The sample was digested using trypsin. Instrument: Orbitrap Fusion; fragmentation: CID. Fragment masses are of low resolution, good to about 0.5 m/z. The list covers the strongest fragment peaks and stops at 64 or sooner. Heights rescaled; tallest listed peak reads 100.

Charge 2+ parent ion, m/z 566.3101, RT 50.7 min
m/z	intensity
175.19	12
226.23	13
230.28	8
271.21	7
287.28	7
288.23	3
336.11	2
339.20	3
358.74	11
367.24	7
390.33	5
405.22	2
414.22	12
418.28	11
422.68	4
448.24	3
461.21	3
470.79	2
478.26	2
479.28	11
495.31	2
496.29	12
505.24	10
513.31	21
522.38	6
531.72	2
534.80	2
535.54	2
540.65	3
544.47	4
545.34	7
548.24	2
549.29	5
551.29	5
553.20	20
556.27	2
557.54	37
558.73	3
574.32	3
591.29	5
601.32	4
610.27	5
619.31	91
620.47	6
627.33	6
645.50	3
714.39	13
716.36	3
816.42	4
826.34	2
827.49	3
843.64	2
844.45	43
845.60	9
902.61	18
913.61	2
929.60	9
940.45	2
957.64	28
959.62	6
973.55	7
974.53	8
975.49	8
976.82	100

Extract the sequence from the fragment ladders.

Precursor record: m/z 566.3101 | charge 2+ | neutral mass 1130.606 Da.

y-ion ladder, read starting at the C-terminus, from H2O plus a proton (19.018):
y1 175.19: +156.17 = R
y2 288.23: +113.04 = L/I
y4 513.31: +225.08 = possibly P + Q
y5 627.33: +114.02 = N
y6 714.39: +87.06 = S
Final y -> MH+: 417.22 = possibly G + M, or S + T, after taking off the terminal +229.16

Beginning at a proton (1.007), read the b ions from the N-terminus:
b1 287.28: +286.27 = G with the terminal +229.16
b2 418.28: +131.00 = M
b3 505.24: +86.96 = S
b4 619.31: +114.07 = N
b5 716.36: +97.05 = P
b6 844.45: +128.09 = Q
b7 957.64: +113.19 = L/I
What remains between the final b ion and the whole peptide (MH+, less water)? 155.96 = R

The spectrum matches (tmt)-GMSNPQLR, whose calculated mass is 1130.607 Da. These steps cannot tell L from I.

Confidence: 99%
Peaks accounted for: 175.19 (y1), 271.21 (y2-17), 287.28 (b1), 288.23 (y2), 390.33 (a2), 414.22 (y7-18^2), 418.28 (b2), 496.29 (y4-17), 505.24 (b3), 513.31 (y4), 557.54 (precursor-18^2), 601.32 (b4-18), 610.27 (y5-17), 619.31 (b4), 620.47 (b4 M+1), 627.33 (y5), 714.39 (y6), 716.36 (b5), 816.42 (a6), 826.34 (b6-18), 844.45 (b6), 957.64 (b7)